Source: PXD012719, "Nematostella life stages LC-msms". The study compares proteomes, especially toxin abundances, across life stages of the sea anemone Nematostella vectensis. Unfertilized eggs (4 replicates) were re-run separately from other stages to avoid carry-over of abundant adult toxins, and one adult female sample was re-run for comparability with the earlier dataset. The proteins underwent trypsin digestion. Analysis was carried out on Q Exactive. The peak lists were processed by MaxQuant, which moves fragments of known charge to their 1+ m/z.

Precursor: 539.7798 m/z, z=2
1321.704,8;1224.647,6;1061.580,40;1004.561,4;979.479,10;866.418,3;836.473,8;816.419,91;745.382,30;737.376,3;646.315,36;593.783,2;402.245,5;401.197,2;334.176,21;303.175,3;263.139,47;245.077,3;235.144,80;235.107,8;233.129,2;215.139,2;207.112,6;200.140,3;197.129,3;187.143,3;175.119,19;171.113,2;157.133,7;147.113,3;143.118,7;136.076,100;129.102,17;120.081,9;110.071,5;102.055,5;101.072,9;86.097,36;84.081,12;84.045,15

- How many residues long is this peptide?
  Number of residues: 9.

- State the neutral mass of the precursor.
  The expression (m/z − 1.00728) × 2 evaluates to 1077.545 Da.

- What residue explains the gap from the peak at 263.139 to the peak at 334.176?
  The observed gap, 71.037, agrees with the residue mass of alanine (A), 71.037.

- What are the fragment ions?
  E-H2O immonium 84.045; Q immonium 101.072; E immonium 102.055; Y immonium 136.076; internal AV-CO 143.118; internal AV 171.113; y1 175.119; internal YA-CO 207.112; internal YA 235.107; a2 235.144; internal DE 245.077; b2 263.139; y2 303.175; b3 334.176; y3 402.245; y5 646.315; y6 745.382; y7 816.419; y8 979.479

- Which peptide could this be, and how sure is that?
  VYAVDEVQR (confidence 99%)